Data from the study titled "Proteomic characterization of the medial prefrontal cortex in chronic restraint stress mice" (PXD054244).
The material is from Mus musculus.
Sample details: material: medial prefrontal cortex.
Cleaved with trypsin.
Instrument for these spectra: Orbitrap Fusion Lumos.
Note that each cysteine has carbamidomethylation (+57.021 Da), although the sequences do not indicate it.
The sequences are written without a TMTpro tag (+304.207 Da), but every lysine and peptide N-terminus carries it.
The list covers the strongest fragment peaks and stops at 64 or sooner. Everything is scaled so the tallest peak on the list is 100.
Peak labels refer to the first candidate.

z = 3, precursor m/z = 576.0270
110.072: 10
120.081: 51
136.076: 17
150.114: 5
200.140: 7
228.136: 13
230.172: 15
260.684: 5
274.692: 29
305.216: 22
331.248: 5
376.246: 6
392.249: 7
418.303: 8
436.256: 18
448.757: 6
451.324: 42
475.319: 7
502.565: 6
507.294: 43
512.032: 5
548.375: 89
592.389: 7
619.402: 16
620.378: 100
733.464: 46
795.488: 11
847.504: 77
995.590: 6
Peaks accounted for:
451.32 y(1)
548.38 y(2)
274.69 y(2)++
436.26 b(1)
507.29 b(2)
620.38 b(3)
733.46 b(4)
847.50 b(5)
592.39 a(3)
200.14 LN-CO internal
228.14 LN internal
120.08 imm F
305.22 whole tag
Top hit: MALLNIFAPK - 0.99
Modified residues: only the fixed ones
Calculated monoisotopic mass: 1725.0508 Da
Intensity explained: 80%
Backbone bonds with an ion: 7 of 9
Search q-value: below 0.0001
Protein's organism: Mus musculus
Residues whose order the peaks leave open: I6-A8